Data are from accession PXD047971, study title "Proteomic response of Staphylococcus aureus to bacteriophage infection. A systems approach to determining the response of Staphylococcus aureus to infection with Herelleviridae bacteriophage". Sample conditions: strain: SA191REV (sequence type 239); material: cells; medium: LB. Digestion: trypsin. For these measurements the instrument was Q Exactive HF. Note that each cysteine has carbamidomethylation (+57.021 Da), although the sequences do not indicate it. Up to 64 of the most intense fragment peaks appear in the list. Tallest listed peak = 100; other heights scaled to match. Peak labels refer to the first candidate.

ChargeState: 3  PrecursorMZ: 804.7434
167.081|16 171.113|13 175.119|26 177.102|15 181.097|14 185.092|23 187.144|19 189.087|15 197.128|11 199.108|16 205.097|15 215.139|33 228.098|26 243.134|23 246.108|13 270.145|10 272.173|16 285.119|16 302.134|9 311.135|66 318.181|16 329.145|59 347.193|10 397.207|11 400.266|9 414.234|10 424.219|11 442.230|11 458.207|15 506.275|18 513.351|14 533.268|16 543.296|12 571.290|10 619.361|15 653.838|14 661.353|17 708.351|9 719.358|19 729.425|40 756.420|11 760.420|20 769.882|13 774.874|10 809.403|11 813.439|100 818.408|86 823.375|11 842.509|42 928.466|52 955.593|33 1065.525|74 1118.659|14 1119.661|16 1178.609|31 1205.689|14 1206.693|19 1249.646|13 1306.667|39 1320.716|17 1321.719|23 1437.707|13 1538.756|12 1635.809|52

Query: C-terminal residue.
That is arginine (R).

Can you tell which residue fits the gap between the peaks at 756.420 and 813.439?
Delta = 57.019; match: glycine (G) (residue mass 57.021).

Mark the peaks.
mz,ion
171.113,IG internal
175.119,y1
177.102,GF-CO internal
181.097,PT-H2O internal
187.144,TI-CO internal
197.128,TI-H2O internal
199.108,PT internal
205.097,GF internal
215.139,TI internal
228.098,b3-H2O
246.108,b3
318.181,IGF internal
329.145,b4-H2O
442.230,b5-H2O
458.207,PTMGA internal
506.275,y4
533.268,y9(2+)
571.290,PTMGAL internal
619.361,y5
653.838,y12(2+)
719.358,y13(2+)
756.420,y6
769.882,y14(2+)
809.403,y15-H2O(2+)
813.439,y7
818.408,y15(2+)
928.466,y8
1065.525,y9
1178.609,y10
1249.646,y11
1306.667,y12
1437.707,y13
1538.756,y14
1635.809,y15

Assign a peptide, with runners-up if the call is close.
1) SGTTIGFIPTMGALHDGHLTMVR - 0.99